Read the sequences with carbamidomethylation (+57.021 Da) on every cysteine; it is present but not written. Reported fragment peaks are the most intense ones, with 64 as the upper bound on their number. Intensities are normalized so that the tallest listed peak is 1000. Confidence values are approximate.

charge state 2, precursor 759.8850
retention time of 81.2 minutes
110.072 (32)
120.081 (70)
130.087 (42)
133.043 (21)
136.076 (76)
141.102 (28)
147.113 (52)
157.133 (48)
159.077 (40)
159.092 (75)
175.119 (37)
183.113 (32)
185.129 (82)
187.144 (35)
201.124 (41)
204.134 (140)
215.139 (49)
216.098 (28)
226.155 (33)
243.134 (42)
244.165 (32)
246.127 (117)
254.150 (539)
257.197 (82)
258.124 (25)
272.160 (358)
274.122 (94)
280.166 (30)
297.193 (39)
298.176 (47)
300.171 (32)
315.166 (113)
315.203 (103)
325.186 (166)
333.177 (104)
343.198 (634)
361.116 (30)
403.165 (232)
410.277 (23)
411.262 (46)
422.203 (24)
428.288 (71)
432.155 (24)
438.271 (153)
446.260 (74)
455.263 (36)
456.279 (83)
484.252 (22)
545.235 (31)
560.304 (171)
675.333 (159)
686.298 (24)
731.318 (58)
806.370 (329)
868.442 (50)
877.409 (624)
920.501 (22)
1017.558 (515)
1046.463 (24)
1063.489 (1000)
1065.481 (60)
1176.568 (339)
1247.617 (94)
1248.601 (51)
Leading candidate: GTLAIWAMDNIEGK
Confidence: 0.99
Modified residues: none; Mass error: +0.4 ppm; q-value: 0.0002; From protein: AT22944p (tous, Q8IHA3); Protein positions: 662-675; Precursor neutral mass: 1517.755 Da; Residues whose order the peaks leave open: G1-T2
Peaks accounted for: y1-NH3 130.087, y1 147.113, int. LA-CO 157.133, b2 159.077, imm W 159.092, int. LA 185.129, int. TL-CO 187.144, y2 204.134, int. TL 215.139, int. IE 243.134, a3 244.165, b3-H2O 254.150, int. WA 258.124, b3 272.160, int. IW 300.171, y3-H2O 315.166, a4 315.203, b4-H2O 325.186, y3 333.177, b4 343.198, int. MDN 361.116, a5 428.288, int. AMDN 432.155, b5-H2O 438.271, y4 446.260, b5 456.279, y5 560.304, y6 675.333, y7 806.370, y8 877.409, y9-NH3 1046.463, y9 1063.489, y10 1176.568, y11 1247.617

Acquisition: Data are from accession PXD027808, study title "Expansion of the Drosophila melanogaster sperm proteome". In terms of species, the sample is from Drosophila melanogaster. The sample: strain: w1118; material: sperm from seminal vesicles; time: 7 days old; medium: cornmeal medium. The proteins were cleaved with trypsin. Recorded on Q Exactive.